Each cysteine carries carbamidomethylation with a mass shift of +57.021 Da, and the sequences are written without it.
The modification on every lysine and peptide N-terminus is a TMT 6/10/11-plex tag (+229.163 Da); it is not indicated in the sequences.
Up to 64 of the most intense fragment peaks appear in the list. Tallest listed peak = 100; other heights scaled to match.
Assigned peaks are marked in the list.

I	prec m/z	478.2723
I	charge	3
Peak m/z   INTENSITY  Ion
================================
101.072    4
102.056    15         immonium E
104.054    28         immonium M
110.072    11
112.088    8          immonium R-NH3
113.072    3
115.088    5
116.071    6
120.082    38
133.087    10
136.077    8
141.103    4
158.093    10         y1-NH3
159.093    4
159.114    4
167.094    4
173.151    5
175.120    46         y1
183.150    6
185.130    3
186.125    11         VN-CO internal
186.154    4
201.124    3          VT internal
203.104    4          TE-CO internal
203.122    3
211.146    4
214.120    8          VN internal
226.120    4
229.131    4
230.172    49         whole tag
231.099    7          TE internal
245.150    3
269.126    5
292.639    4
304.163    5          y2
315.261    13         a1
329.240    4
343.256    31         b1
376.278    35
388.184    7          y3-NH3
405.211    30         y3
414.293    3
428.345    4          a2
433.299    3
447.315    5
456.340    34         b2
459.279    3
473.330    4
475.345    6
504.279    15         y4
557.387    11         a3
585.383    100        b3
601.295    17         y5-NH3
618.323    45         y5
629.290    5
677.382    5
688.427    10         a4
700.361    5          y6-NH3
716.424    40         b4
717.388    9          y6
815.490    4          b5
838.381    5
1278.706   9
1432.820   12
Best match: ILEMVNVTER, secure, 99%
Chemical formula: C59[13C]4H110N15[15N]O19S; Monoisotopic mass: 1431.7958 Da; Precursor mass error: -0.5 ppm; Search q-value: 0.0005; Protein: Lon protease (lon, Q0KBK2); Position in protein: 187-196; Species: Cupriavidus necator; Neutral mass: 1431.795 Da; Residues whose order the peaks leave open: none

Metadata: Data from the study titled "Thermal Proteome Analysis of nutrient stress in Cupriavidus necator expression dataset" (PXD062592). Sample: Cupriavidus necator H16. Digestion: trypsin. MS/MS acquired on Q Exactive. Where isotope peaks gave a fragment's charge, it was converted to its singly charged m/z.